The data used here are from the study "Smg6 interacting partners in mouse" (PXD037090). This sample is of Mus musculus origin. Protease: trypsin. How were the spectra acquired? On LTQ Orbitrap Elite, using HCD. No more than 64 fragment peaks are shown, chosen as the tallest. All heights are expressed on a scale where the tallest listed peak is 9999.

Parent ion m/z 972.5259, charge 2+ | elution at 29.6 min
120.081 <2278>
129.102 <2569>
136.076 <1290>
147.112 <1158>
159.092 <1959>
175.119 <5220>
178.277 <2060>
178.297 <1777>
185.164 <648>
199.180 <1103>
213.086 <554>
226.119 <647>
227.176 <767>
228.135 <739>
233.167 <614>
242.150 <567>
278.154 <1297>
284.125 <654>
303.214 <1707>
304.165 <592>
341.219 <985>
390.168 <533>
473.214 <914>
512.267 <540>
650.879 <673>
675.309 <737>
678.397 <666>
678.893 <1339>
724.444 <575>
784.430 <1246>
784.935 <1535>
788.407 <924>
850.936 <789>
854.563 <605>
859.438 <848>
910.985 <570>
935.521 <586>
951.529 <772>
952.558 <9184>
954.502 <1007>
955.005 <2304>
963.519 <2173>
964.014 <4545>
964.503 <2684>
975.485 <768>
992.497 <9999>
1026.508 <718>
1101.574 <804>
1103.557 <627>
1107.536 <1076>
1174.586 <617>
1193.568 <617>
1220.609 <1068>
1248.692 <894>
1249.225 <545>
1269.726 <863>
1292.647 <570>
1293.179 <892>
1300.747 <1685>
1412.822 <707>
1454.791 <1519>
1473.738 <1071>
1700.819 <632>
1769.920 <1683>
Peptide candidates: {"LLGGLGGRLDGFLGQWER": 0.99}
Theoretical neutral mass: 1943.0377 Da; Precursor error: -0.2 ppm; Backbone bonds with an ion: 10 of 17; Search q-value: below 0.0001; Organism: Mus musculus
Assigned peaks:
175.119  y1
304.165  y2
675.309  y5
788.407  y6
992.497  y8
1107.536  y9
1220.609  y10
859.438  y16^2
227.176  b2
341.219  b4
724.444  b8
952.558  b10
1269.726  b13
1454.791  b15
1769.920  b17
473.214  y3-NH3
975.485  y8-NH3
1473.738  y13-NH3
1700.819  y16-NH3
850.936  y16-NH3^2
935.521  b10-NH3
199.180  a2
963.519  parent-H2O^2
964.014  parent-NH3^2
228.135  int(LGG)
120.081  Imm-F
159.092  Imm-W